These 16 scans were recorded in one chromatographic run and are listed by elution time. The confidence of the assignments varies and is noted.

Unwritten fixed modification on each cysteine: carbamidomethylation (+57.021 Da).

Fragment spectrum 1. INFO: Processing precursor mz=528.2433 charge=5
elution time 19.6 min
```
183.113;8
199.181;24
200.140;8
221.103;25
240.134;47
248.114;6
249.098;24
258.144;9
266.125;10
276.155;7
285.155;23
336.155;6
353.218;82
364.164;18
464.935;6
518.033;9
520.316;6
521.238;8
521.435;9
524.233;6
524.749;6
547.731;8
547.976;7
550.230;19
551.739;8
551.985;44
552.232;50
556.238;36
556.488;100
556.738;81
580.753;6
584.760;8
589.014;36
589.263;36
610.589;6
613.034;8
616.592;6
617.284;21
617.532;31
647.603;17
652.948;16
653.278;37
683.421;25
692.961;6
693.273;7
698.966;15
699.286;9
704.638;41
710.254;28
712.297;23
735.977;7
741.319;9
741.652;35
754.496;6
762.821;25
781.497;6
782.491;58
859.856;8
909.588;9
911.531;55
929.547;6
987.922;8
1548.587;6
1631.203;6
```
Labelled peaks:
b3	285.155
y3	364.164
y5	550.230
y18+++	704.638
y6	710.254
y12++	712.297
y13++	762.821
y15++	859.856
y17++	987.922
Candidate sequences:
  GNLIQHQQGHTGERAYHCGECGK, probability 90%
Modified residues: only the fixed ones
Chemical formula: C107H165N39O36S2
Mass error: +3.0 ppm
Share of listed intensity explained: 15%

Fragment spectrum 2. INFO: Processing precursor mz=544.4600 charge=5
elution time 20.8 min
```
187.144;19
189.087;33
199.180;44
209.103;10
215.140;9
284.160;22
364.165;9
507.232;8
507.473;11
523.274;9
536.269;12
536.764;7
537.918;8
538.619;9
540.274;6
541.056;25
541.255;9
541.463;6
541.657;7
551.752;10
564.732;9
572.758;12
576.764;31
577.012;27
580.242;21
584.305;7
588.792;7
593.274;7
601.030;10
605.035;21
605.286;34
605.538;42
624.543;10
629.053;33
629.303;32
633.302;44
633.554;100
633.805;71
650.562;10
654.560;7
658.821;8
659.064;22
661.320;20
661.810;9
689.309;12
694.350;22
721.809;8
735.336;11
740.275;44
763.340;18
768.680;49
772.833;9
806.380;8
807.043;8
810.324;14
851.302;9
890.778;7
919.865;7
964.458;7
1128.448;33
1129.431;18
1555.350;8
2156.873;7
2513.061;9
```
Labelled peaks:
b2	189.087
b3-H2O	284.160
y3	364.165
int THQR	523.274
p-NH3^5	541.056
p-NH3^5 isotope	541.255
y9++	564.732
y5	580.242
y17+++	689.309
y12++	721.809
y6	740.275
y19+++	768.680
y20+++	806.380
y7-NH3	851.302
y9	1128.448
Candidate sequences:
  STLITHQRTHTGEKPYQCSECGK, probability 90%
Modified residues: only the fixed ones
Chemical formula: C112H180N36O39S2
Mass error: -0.5 ppm
Share of listed intensity explained: 25%
Protein match: RB-associated KRAB zinc finger protein (RBAK, Q9NYW8)
Protein positions: 414-436
Organism: Homo sapiens

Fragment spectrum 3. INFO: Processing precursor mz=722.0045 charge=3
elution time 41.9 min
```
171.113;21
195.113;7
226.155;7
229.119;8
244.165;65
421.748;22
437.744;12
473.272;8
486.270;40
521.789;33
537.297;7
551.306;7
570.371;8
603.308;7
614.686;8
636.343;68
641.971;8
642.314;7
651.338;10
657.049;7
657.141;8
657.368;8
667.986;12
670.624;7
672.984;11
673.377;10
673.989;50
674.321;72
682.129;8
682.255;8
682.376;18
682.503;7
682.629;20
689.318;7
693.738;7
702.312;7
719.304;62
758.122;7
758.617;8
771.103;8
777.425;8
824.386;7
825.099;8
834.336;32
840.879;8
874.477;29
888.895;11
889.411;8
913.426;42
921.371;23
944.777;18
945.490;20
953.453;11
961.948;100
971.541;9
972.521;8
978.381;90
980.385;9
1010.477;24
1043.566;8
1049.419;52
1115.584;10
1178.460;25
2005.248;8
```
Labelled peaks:
int PP	195.113
y2-H2O	226.155
y2	244.165
y19+++	673.989
y19+++ isotope	674.321
y6	719.304
y7	834.336
y17++	913.426
y8	921.371
y18++	961.948
y9	978.381
y19++	1010.477
y10	1049.419
b10	1115.584
y11	1178.460
Candidate sequences:
  [Carbamyl]-TPPPRPSPLEAGSDGCEEPK, probability 99%
Modified residues: carbamylation on the N-terminus
Chemical formula: C90H142N26O34S
Mass error: +0.7 ppm
Share of listed intensity explained: 52%
Protein match: Spindlin interactor and repressor of chromatin-binding protein (SPINDOC, Q9BUA3)
Protein positions: 49-68
Organism: Homo sapiens

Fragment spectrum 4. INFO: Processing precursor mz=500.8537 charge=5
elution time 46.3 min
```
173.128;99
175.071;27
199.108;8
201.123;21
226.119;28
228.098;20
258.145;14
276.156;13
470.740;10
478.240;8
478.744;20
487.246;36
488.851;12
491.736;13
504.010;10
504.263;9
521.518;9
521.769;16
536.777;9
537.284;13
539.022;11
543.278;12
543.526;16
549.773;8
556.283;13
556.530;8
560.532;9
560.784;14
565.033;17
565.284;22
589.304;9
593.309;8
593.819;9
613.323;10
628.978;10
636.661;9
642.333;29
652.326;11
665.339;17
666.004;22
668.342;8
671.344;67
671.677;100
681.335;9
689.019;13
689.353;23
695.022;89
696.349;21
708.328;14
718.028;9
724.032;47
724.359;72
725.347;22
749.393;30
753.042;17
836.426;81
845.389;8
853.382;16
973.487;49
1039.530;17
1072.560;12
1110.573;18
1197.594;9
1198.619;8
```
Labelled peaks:
b2-H2O	226.119
y8-H2O++	478.240
y8++	487.246
y9++	536.777
y13+++	537.284
y15+++	613.323
y16+++	642.333
y17+++	671.344
y17+++ isotope	671.677
y18+++	695.022
y19+++	724.032
y6	749.393
y20+++	753.042
y7	836.426
y8	973.487
y9	1072.560
Candidate sequences:
  [Carbamyl]-SLSSASSLDRHMLVHSGERPYK, probability 99%
Modified residues: carbamylation on the N-terminus
Chemical formula: C105H170N34O35S
Mass error: +1.3 ppm
Share of listed intensity explained: 44%
Protein match: Ras-responsive element-binding protein 1 (RREB1, Q92766)
Protein positions: 105-126
Organism: Homo sapiens

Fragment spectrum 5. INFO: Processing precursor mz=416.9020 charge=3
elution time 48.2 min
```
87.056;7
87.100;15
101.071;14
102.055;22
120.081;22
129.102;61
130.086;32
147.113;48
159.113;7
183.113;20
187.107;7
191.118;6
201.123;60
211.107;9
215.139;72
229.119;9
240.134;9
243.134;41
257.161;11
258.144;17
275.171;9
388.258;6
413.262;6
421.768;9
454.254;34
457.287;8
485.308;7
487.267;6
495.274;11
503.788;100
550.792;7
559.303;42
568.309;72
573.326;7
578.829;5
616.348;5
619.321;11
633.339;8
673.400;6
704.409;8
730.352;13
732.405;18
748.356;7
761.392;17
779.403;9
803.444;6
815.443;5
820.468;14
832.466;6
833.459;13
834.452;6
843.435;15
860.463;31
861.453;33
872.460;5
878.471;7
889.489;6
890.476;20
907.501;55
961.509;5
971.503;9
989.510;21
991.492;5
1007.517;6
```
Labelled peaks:
Q immonium	101.071
E immonium	102.055
F immonium	120.081
y1-H2O	129.102
y1-NH3	130.086
y1	147.113
int VS-CO	159.113
int VS	187.107
int EV-CO	201.123
int EV-H2O	211.107
a2	215.139
int EV	229.119
b2	243.134
y2-H2O	257.161
y2-NH3	258.144
y2	275.171
y3	388.258
y7++	454.254
y8-NH3++	495.274
y8++	503.788
y9-H2O++	559.303
y9++	568.309
y5	673.400
a6	704.409
b6	732.405
y6-NH3	803.444
y6	820.468
b7-H2O	843.435
b7	861.453
y7-H2O	889.489
y7-NH3	890.476
y7	907.501
Candidate sequences:
  IEVSFRELQK, probability 99%
Modified residues: none
Chemical formula: C56H93N15O17
Mass error: -2.6 ppm
Share of listed intensity explained: 75%
Protein match: Nucleolar protein 11 (NOL11, Q9H8H0)
Protein positions: 691-700
Organism: Homo sapiens

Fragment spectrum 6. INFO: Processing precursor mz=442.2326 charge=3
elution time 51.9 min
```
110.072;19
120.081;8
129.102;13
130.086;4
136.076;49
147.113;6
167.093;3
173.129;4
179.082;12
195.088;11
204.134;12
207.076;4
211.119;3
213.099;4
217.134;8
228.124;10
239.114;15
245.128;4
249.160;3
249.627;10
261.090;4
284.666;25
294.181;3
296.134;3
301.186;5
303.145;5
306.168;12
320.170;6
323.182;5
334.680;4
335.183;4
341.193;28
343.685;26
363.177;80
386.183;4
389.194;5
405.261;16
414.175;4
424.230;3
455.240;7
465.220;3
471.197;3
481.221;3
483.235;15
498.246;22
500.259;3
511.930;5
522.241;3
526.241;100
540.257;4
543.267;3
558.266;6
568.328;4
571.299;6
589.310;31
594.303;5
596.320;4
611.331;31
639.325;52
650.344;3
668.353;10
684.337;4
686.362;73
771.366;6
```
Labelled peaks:
H immonium	110.072
F immonium	120.081
y1-H2O	129.102
y1-NH3	130.086
Y immonium	136.076
y1	147.113
int HG-CO	167.093
a1	179.082
int HG	195.088
y2	204.134
b1	207.076
int TH-CO	211.119
int PF-CO	217.134
int TH	239.114
int PF	245.128
int THG	296.134
b4++	320.170
y3-H2O	323.182
y6-H2O++	334.680
a2	335.183
y3	341.193
y6++	343.685
b2	363.177
int FTH	386.183
y4-H2O	424.230
int PFTH	483.235
a3	498.246
b3	526.241
int PFTHG	540.257
y5-H2O	571.299
y5	589.310
a4	611.331
b4	639.325
y6-H2O	668.353
y6	686.362
Candidate sequences:
  [Carbamyl]-YRYIPFTHGK, probability 99%
Modified residues: carbamylation on the N-terminus
Chemical formula: C63H89N17O15
Mass error: +2.7 ppm
Share of listed intensity explained: 80%
Protein match: Protein RER1 (RER1, O15258)
Protein positions: 172-181
Organism: Homo sapiens

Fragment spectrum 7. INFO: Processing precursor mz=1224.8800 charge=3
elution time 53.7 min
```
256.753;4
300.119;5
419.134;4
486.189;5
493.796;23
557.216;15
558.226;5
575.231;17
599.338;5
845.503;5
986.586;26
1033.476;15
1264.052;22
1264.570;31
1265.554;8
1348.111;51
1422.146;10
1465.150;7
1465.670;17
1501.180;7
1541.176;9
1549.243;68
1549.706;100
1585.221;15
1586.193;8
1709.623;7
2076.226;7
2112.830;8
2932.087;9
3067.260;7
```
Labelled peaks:
b5-H2O	486.189
y8++	493.796
b6-H2O	557.216
b6	575.231
y8	986.586
y22++	1264.570
y25++	1422.146
y26++	1465.670
y27++	1501.180
y28-NH3++	1541.176
y28++	1549.706
y29++	1585.221
Candidate sequences:
  ADTDTAPASFPAPGCCEN[Deamidated]CGISFSGDGTQRQRLK, probability 60%
  another sequence or form, probability 40%

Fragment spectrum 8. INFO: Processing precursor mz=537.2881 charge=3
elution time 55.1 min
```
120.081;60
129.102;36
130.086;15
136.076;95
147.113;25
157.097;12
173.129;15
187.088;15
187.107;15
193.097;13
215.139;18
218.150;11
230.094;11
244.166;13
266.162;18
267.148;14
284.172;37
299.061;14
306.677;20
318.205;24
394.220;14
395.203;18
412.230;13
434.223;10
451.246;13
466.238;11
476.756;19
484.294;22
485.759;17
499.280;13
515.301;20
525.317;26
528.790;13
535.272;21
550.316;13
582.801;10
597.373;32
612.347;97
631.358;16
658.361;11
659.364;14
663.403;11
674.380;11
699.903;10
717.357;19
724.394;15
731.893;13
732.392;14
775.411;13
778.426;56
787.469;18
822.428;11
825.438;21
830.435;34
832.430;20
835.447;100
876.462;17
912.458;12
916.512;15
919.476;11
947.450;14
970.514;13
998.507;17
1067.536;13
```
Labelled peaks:
F immonium	120.081
y1-H2O	129.102
y1-NH3	130.086
Y immonium	136.076
y1	147.113
y2-H2O	266.162
a2	267.148
y2	284.172
y5++	306.677
y3-H2O	394.220
y3-NH3	395.203
y3	412.230
b3-NH3	434.223
b3	451.246
int SLQH	466.238
y4	525.317
b4	550.316
y5	612.347
y11++	658.361
b5	663.403
y12++	731.893
y12++ isotope	732.392
y6	775.411
b6	778.426
y7	832.430
b7	835.447
y8	947.450
a8	970.514
b8	998.507
b9-H2O	1067.536
Candidate sequences:
  FFRVLN[Deamidated]GYSLQHK, probability 99%
Modified residues: deamidation on N6
Chemical formula: C76H112N20O19
Mass error: +0.7 ppm
Share of listed intensity explained: 60%
Protein match: Chromodomain-helicase-DNA-binding protein 4 (CHD4, Q14839)
Protein positions: 885-897
Organism: Homo sapiens

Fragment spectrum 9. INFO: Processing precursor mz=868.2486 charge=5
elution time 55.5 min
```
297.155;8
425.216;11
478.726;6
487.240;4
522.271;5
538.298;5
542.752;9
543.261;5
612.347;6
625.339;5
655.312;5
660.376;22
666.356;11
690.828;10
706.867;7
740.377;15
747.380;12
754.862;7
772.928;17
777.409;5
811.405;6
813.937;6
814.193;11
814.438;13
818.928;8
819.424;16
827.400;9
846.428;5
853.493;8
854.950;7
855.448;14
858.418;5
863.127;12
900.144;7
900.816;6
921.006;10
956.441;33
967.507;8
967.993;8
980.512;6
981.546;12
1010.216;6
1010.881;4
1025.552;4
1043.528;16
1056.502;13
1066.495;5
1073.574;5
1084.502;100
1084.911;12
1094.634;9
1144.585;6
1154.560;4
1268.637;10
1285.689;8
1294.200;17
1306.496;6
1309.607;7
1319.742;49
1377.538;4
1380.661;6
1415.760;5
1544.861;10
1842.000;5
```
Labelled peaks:
int PQA	297.155
int QPQA	425.216
b9++	478.726
int PAQPQ	522.271
int PQAQL	538.298
b10++	542.752
y5	612.347
b6	625.339
b12++	655.312
y11++	660.376
int PQAQLQ	666.356
b13++	690.828
b7	740.377
b14++	754.862
y13++	772.928
b15++	811.405
b8	827.400
y7	853.493
y23+++	863.127
y16++	921.006
b9	956.441
y8	981.546
a10	1056.502
b10-H2O	1066.495
b10	1084.502
y29+++	1084.911
y9	1094.634
b21++	1144.585
y23-NH3++	1285.689
y23++	1294.200
b12	1309.607
y11	1319.742
b13	1380.661
y13	1544.861
Candidate sequences:
  SPVRGQDSEQPQAQLQPEAQLHAPAQPQPQLQLQLQSHK at M+1, probability 65%
  SPVRGQDSEQPQAQLQ[Deamidated]PEAQLHAPAQPQPQLQLQLQSHK, probability 15%
  another sequence or form, probability 20%
Either deamidation, or the instrument picked a heavier isotope.
Protein match: Bromodomain adjacent to zinc finger domain protein 2A (BAZ2A, Q9UIF9)
Protein positions: 1207-1245
Organism: Homo sapiens

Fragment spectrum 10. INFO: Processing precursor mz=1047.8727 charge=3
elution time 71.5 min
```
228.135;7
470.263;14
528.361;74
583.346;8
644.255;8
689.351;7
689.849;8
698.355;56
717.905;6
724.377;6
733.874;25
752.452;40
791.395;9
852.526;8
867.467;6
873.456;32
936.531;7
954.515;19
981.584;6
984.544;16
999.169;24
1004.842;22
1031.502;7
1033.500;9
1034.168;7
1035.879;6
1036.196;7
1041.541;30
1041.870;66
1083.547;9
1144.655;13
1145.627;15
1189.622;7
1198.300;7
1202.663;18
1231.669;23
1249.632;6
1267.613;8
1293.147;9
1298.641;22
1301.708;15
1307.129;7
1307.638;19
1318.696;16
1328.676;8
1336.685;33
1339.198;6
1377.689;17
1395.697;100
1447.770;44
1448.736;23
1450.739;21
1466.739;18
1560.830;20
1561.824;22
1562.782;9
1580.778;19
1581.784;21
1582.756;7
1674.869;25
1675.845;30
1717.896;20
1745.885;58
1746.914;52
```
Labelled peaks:
int LN	228.135
b5	470.263
y4	528.361
b6	583.346
int PSQESD	644.255
y12-H2O++	689.351
y12-NH3++	689.849
y12++	698.355
b13++	724.377
y13++	733.874
y6	752.452
b8	852.526
y7	867.467
b16++	873.456
y8	954.515
b9	981.584
p-H2O+++	1041.541
p-NH3+++	1041.870
y9	1083.547
b10	1144.655
b11	1231.669
y11	1298.641
b24++	1307.129
b24++ isotope	1307.638
b12	1318.696
y12-H2O	1377.689
y12	1395.697
b13	1447.770
y13-H2O	1448.736
y13	1466.739
b14	1560.830
b14 isotope	1561.824
y14-H2O	1562.782
y14	1580.778
y14 isotope	1581.784
b15	1674.869
y15-H2O	1675.845
b16	1745.885
Candidate sequences:
  GAIEVLIREYSSELNAPSQESDSHPRKK at M+1, probability 85%
  another sequence or form, probability 15%
Modified residues: none
Chemical formula: C134H218N40O47
Share of listed intensity explained: 73%
Protein match: RNA-binding protein 25 (RBM25, P49756)
Protein positions: 209-236
Organism: Homo sapiens

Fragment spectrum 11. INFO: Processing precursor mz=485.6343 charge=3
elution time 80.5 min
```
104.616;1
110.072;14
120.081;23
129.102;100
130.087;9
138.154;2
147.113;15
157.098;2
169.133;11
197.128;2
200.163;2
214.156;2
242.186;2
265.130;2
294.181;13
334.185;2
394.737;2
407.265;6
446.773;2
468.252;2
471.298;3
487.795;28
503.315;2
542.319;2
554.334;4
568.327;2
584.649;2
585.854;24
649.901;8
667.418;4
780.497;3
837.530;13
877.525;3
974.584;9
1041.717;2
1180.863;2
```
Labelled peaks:
H immonium	110.072
F immonium	120.081
a1	129.102
y1-NH3	130.087
y1	147.113
b1	157.098
int PV-CO	169.133
int PV	197.128
y2	294.181
int PVH	334.185
y3	407.265
y8++	487.795
y4	554.334
y10++	585.854
y11++	649.901
y5	667.418
y6	780.497
y7	837.530
y8	974.584
Candidate sequences:
  [Carbamyl]-LKPVHGLIFLFK, probability 99%
Modified residues: carbamylation on the N-terminus
Chemical formula: C73H115N17O14
Mass error: +0.1 ppm
Share of listed intensity explained: 89%
Protein match: Ubiquitin carboxyl-terminal hydrolase isozyme L5 (UCHL5, Q9Y5K5)
Protein positions: 46-57
Organism: Homo sapiens

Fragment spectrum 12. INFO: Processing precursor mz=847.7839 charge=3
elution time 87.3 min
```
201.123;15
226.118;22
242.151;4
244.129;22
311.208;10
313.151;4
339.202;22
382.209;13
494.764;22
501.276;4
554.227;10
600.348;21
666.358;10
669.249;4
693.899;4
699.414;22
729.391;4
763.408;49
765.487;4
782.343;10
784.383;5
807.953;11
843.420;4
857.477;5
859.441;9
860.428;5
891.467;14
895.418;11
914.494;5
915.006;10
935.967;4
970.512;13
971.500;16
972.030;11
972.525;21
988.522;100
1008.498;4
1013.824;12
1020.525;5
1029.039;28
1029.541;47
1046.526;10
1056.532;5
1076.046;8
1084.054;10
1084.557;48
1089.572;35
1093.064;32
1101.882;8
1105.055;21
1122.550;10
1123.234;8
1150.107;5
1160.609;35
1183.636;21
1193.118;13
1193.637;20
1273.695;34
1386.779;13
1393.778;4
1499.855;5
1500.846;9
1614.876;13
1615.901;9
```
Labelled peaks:
int SI	201.123
b2-H2O	226.118
int IQ	242.151
b2	244.129
b3-H2O	339.202
y8++	494.764
y12++	693.899
y14++	807.953
y15++	857.477
y7	891.467
y16++	914.494
y8-H2O	970.512
y8-NH3	971.500
y8	988.522
y18-NH3++	1020.525
y18++	1029.039
y18++ isotope	1029.541
y19-H2O++	1084.054
y19-NH3++	1084.557
y9	1089.572
y19++	1093.064
y10	1160.609
y21++	1193.118
y11	1273.695
y12	1386.779
y13	1499.855
y14	1614.876
Candidate sequences:
  [Carbamyl]-LSIQDNNVDLILATPPFSRQEK, probability 99%
Modified residues: carbamylation on the N-terminus
Chemical formula: C111H181N31O37
Mass error: +2.5 ppm
Share of listed intensity explained: 60%
Protein match: AT-rich interactive domain-containing protein 1B (ARID1B, Q8NFD5)
Protein positions: 2159-2180
Organism: Homo sapiens

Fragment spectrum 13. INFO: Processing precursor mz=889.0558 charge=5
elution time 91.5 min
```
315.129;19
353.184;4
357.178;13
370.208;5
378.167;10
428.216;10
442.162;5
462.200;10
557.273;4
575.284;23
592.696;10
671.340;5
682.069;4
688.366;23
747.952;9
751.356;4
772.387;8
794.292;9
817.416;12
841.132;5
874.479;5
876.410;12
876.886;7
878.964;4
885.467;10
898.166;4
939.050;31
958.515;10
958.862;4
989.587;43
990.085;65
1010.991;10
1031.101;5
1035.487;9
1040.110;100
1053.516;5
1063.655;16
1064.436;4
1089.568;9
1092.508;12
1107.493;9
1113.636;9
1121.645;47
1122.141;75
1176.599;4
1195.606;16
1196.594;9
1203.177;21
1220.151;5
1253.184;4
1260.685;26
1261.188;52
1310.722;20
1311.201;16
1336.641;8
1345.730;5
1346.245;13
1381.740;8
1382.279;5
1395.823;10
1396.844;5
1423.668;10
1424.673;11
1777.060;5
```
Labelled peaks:
int NEA	315.129
b3	357.178
int QAAV	370.208
int VDY	378.167
b4	428.216
int DYY	442.162
int NEAF	462.200
b5-H2O	557.273
b5	575.284
y16+++	592.696
b6-NH3	671.340
b6	688.366
y13++	747.952
b7	817.416
p-H2O^5	885.467
y17++	939.050
y18++	989.587
y18++ isotope	990.085
y19-H2O++	1031.101
b9	1035.487
y19++	1040.110
y9	1063.655
y20++	1121.645
y20++ isotope	1122.141
y21++	1203.177
y22++	1260.685
y22++ isotope	1261.188
y24++	1345.730
y12	1395.823
Candidate sequences:
  INEAFIEM[Oxidation]ATTEDAQAAVDYYTTTPALVFGKPVRVHLSQK, probability 90%
Modified residues: oxidation on M8
Chemical formula: C199H310N50O63S
Mass error: +2.6 ppm
Share of listed intensity explained: 71%
Protein match: Matrin-3 (MATR3, P43243)
Protein positions: 434-473
Organism: Homo sapiens

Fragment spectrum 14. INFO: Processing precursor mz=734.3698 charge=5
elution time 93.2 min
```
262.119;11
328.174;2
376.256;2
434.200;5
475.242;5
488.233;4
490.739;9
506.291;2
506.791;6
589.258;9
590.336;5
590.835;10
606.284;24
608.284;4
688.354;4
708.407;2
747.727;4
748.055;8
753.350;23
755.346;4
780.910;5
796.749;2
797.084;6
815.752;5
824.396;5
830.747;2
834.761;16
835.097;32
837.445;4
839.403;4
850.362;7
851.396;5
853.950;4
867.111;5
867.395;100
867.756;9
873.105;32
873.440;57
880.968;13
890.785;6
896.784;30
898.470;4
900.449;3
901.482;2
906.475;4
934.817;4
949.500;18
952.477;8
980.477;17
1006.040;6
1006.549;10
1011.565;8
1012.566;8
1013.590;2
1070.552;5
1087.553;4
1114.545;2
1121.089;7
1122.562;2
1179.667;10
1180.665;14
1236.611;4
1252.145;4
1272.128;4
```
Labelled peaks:
int FN	262.119
b2	328.174
y3	376.256
b6++	434.200
b3	475.242
b7++	490.739
b4-NH3	589.258
b4	606.284
y19+++	747.727
b5	753.350
y13++	780.910
y20+++	796.749
y20+++ isotope	797.084
y21+++	815.752
y22+++	834.761
y22+++ isotope	835.097
y14++	837.445
a6	839.403
b6-NH3	850.362
b6	867.395
y23+++	873.105
y23+++ isotope	873.440
y15++	880.968
y24+++	896.784
y16++	949.500
a7	952.477
b7	980.477
y17++	1006.040
y17++ isotope	1006.549
y18++	1070.552
y19++	1121.089
Candidate sequences:
  [Carbamyl]-QRFMFNIADGGFTELHSLWQNEERAATVTKK, probability 99%
Modified residues: carbamylation on the N-terminus
Chemical formula: C162H247N47O49S
Mass error: +3.4 ppm
Share of listed intensity explained: 75%
Protein match: Chromodomain-helicase-DNA-binding protein 4 (CHD4, Q14839)
Protein positions: 1694-1724
Organism: Homo sapiens

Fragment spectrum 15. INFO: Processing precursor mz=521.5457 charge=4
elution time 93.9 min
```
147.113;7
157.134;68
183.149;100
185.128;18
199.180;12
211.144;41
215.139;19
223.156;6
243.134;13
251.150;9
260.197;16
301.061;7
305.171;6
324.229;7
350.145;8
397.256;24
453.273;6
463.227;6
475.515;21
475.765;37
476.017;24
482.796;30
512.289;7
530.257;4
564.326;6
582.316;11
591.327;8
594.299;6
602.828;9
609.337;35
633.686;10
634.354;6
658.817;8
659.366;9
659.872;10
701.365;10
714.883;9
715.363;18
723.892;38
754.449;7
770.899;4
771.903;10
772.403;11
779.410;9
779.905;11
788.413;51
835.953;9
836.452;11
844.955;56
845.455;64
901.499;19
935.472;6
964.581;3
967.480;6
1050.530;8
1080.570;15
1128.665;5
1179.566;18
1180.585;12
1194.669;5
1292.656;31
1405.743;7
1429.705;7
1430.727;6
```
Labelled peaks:
y1	147.113
a2	157.134
int LP-CO	183.149
b2	185.128
int LP	211.144
int LE-CO	215.139
int HI-CO	223.156
int LE	243.134
int HI	251.150
y2	260.197
y5++	305.171
int LPI	324.229
int PDH	350.145
y3	397.256
int PILE	453.273
y15++++	475.515
y15++++ isotope	475.765
y15++++ 2nd isotope	476.017
y4	512.289
int PILEE	582.316
y5-H2O	591.327
y9++	602.828
y5	609.337
y15+++	633.686
y10++	659.366
y10++ isotope	659.872
y11-H2O++	714.883
y11++	723.892
y6	772.403
y12-H2O++	779.410
y12-NH3++	779.905
y12++	788.413
y13-H2O++	835.953
y13-H2O++ isotope	836.452
y13++	844.955
y13++ isotope	845.455
y14++	901.499
y7	935.472
Candidate sequences:
  ALPILEELLRYYPDHIK, probability 99%
Modified residues: none
Chemical formula: C99H155N23O26
Mass error: +1.1 ppm
Share of listed intensity explained: 76%
Protein match: Protein O-mannosyl-transferase TMTC3 (TMTC3, Q6ZXV5)
Protein positions: 722-738
Organism: Homo sapiens

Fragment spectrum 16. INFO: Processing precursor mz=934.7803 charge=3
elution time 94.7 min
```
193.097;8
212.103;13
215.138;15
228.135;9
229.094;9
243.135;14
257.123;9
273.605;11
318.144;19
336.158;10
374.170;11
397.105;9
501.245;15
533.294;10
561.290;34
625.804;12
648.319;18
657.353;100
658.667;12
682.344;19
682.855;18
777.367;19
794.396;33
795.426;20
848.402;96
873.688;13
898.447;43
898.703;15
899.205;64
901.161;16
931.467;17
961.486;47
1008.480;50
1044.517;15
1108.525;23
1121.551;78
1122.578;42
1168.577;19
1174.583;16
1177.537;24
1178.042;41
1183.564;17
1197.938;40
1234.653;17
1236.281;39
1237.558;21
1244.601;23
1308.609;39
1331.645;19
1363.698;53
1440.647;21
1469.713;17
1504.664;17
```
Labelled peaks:
int PFE	374.170
y4	533.294
b10++	561.290
y5	648.319
b12++	682.344
y6	777.367
y7	848.402
y8	961.486
b9	1008.480
y9-CH4SO	1044.517
y9	1108.525
b10	1121.551
y20++	1177.537
y20++ isotope	1178.042
b11	1234.653
y10	1237.558
y11-CH4SO	1244.601
y11	1308.609
b12	1363.698
Candidate sequences:
  LPTHPFEADLLEMAEM[Oxidation]IAEDEEKK, probability 99%
Modified residues: oxidation on M16
Chemical formula: C122H192N28O43S2
Mass error: +1.8 ppm
Share of listed intensity explained: 46%
Protein match: Zinc finger MYM-type protein 4 (ZMYM4, Q5VZL5)
Protein positions: 1038-1061
Organism: Homo sapiens

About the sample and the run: Source species: Homo sapiens. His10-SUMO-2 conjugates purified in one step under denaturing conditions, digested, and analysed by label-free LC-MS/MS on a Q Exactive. Recorded for this sample: strain: U2OS; treatment: untreated; time: 0 h; extract: His10-SUMO-2 conjugate purification (denaturing). Peptides were produced with trypsin as the protease. Fragmented using HCD.